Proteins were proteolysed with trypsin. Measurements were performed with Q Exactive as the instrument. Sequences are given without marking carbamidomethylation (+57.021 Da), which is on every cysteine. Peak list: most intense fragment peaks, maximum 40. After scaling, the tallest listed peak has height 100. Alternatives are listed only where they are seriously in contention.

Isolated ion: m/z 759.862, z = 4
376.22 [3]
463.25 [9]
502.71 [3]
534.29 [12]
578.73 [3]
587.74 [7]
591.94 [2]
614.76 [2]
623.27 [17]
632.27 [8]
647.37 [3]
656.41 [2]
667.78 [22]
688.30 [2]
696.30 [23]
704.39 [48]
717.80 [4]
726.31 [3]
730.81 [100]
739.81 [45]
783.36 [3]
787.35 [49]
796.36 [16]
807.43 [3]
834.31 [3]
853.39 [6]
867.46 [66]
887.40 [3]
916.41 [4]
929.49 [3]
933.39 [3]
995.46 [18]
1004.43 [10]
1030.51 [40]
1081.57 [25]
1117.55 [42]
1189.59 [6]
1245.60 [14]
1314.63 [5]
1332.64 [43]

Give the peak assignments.
730.81: b16-H2O²⁺ | 867.46: y9 | 787.35: b17-H2O²⁺ | 704.39: y8 | 739.81: b16²⁺ | 1332.64: y14 | 1117.55: y11 | 1030.51: y10 | 696.30: b15²⁺ | 667.78: b14²⁺ | 995.46: b22-NH3²⁺ | 623.27: b13-H2O²⁺ | 796.36: b17²⁺ | 1245.60: y13 | 534.29: y6 | 1004.43: b10 | 463.25: y5 | 632.27: b13²⁺ | 587.74: b12-H2O²⁺ | 1314.63: y14-H2O | 916.41: b20-NH3²⁺ | 376.22: y4 | 887.40: b19-H2O²⁺ | 502.71: b10²⁺ | 834.31: b8 | 647.37: y7 | 933.39: b9

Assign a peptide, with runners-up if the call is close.
DDNGHGTHVASTAAGSLISGASYYGLASGTAK
Match confidence: firm, 99%

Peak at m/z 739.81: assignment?
m/z 739.81 is identified as b16²⁺, representing the first 16 residues (DDNGHGTHVASTAAGS), charge 2+.